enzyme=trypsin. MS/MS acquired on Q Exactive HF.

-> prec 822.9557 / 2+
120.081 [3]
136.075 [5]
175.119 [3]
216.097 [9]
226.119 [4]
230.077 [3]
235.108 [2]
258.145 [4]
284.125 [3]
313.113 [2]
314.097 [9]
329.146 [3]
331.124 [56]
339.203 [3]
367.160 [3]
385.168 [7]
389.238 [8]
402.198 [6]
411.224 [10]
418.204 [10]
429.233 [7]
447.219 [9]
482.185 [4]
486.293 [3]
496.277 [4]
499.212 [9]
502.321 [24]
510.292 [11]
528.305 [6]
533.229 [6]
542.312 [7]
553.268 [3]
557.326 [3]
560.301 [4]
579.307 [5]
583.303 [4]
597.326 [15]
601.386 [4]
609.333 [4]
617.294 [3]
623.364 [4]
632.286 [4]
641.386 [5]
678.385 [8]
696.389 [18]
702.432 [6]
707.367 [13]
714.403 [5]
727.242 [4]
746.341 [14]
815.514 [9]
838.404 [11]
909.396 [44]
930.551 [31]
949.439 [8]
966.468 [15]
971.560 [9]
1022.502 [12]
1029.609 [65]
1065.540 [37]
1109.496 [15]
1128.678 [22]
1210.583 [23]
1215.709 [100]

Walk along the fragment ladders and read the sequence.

The neutral mass is 1643.897 Da for the 2+ precursor at m/z 822.9557.

y ladder as read from the C-terminus, with water plus a proton (19.018) as the base:
y(n) 389.238: +370.220 = a stretch that the mass alone does not identify
y(n) 502.321: +113.083 = L/I
y(n) 601.386: +99.065 = V
y(n) 702.432: +101.046 = T
y(n) 815.514: +113.082 = L/I
y(n) 930.551: +115.037 = D
y(n) 1029.609: +99.058 = V
y(n) 1128.678: +99.069 = V
y(n) 1215.709: +87.031 = S
Going from the last y ion to the whole peptide (MH+): 429.20 = a stretch that the mass alone does not identify

Starting from a proton (1.007), the b series reads from the N-terminus:
b2 216.097: +215.090 = maybe N + T, or Q + S; order not shown
b3 331.124: +115.027 = D

Joining the ladders at b 331.124 and y 1215.709: 99.08 = V

Combined: [215.090]DVSVVDLTVL[370.220]. These steps give only the mass of each gap. L is written for L/I.

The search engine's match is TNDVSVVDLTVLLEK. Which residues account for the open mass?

215.090 Da is TN, whose residues add up to 215.091.
370.220 Da is LEK, whose residues add up to 370.222.
Whole peptide: calculated 1643.898 Da, measured 1643.897.

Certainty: secure
What each peak is: y3 at 389.238; y4 at 502.321; y5 at 601.386; y6 at 702.432; y7 at 815.514; y8 at 930.551; y9 at 1029.609; y10 at 1128.678; y11 at 1215.709; b2 at 216.097; b3 at 331.124; y2-H2O at 258.145; b3-H2O at 313.113; b3-NH3 at 314.097; b5-H2O at 499.212; internal ND at 230.077; internal VDLT at 429.233